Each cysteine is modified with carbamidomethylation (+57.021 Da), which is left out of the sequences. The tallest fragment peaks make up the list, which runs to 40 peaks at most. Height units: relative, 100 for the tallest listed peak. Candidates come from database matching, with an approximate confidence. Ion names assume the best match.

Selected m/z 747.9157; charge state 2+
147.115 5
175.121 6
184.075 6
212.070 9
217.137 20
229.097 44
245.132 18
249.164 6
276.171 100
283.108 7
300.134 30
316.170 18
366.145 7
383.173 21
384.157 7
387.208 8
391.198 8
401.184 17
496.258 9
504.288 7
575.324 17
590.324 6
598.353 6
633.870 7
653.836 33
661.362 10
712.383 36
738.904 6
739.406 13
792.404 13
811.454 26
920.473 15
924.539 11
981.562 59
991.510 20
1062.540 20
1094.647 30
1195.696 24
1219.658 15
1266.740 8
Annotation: 175.121 y1 | 276.171 y2 | 391.198 y3 | 504.288 y4 | 575.324 y5 | 712.383 y6 | 811.454 y7 | 924.539 y8 | 981.562 y9 | 1094.647 y10 | 1195.696 y11 | 598.353 y11^2 | 1266.740 y12 | 633.870 y12^2 | 229.097 b2 | 300.134 b3 | 401.184 b4 | 1219.658 b12 | 212.070 b2-NH3 | 283.108 b3-NH3 | 383.173 b4-H2O | 384.157 b4-NH3 | 496.258 b5-H2O | 738.904 parent-H2O^2 | 739.406 parent-NH3^2
Top candidate: NNATLGLVHAIDTR
Certainty: 99%
Not ruled out: n/a
PTMs: none; Molecular formula: C63H107N21O21; Theoretical neutral mass: 1493.7950 Da; Share of listed intensity explained: 72%; Cleavages seen: 12 of 13; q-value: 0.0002

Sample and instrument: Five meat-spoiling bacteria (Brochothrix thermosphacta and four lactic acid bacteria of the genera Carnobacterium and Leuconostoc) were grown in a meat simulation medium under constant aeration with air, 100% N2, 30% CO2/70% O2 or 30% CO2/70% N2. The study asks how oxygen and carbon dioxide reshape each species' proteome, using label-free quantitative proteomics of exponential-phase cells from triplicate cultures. Sample conditions: material: bacterial cells; medium: meat simulation medium; time: exponential growth phase. Protein cleavage by trypsin. Mass spectrometer Q Exactive HF-X, fragmentation HCD.